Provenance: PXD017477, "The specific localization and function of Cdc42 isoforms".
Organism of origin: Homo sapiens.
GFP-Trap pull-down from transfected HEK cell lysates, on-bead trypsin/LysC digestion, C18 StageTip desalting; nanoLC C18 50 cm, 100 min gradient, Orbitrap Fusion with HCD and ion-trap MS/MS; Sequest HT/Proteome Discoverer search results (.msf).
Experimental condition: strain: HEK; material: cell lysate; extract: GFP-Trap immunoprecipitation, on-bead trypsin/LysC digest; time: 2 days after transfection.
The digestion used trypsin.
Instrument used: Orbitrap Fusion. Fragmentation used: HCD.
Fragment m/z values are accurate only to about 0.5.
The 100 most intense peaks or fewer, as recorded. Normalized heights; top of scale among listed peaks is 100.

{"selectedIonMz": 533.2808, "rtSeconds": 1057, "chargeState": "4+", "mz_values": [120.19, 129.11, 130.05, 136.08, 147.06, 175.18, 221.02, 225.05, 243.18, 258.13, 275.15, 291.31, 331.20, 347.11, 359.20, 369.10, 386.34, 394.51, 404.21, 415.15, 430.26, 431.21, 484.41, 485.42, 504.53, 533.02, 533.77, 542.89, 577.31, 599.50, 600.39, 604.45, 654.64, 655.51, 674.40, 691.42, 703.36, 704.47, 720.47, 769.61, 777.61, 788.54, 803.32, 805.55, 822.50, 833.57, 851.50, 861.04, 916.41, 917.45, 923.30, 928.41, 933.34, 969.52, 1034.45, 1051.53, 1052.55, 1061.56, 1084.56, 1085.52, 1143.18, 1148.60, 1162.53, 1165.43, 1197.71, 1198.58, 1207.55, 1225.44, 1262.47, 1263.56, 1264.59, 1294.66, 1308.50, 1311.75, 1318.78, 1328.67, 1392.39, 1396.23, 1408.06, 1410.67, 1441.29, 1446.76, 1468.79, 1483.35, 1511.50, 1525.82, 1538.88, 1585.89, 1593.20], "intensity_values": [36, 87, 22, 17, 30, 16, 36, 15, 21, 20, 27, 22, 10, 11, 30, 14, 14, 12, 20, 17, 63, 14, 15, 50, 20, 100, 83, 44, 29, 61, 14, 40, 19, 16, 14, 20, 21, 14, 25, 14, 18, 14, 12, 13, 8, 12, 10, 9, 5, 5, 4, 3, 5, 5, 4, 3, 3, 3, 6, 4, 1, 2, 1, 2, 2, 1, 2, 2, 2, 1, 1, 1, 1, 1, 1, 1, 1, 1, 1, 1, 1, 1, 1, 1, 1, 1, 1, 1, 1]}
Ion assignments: 129.11 [y1-H2O], 430.26 [b4], 599.50 [y10 2+], 485.42 [y8 2+], 542.89 [y9 2+], 604.45 [y5], 120.19 [Imm-F], 147.06 [y1], 359.20 [b3], 577.31 [b5], 275.15 [y2], 720.47 [y12 2+], 243.18 [b2-NH3 or y4-H2O 2+], 703.36 [y6], 404.21 [y3], 691.42 [b6], 258.13 [y2-NH3], 777.61 [y13 2+], 674.40 [b6-NH3], 431.21 [b4 isotope], 805.55 [b14-H2O 2+ or b7], 331.20 [a3], 1084.56 [y9], 933.34 [b8], 969.52 [y8], 916.41 [b8-NH3], 1085.52 [y9 isotope], 928.41 [b16 2+], 1197.71 [y10], 1198.58 [y10 isotope]
Putative IDs:
1. KMVAFNNQIDHEVTVEKK	almost certain, 99%
Elemental formula: C93H152N26O29S | Theoretical neutral mass: 2129.0939 Da | Matched intensity: 54% | Protein: Midasin (MDN1, Q9NU22) | Location: 1919-1936 | Protein's organism: Homo sapiens | Measured neutral mass: 2129.094 Da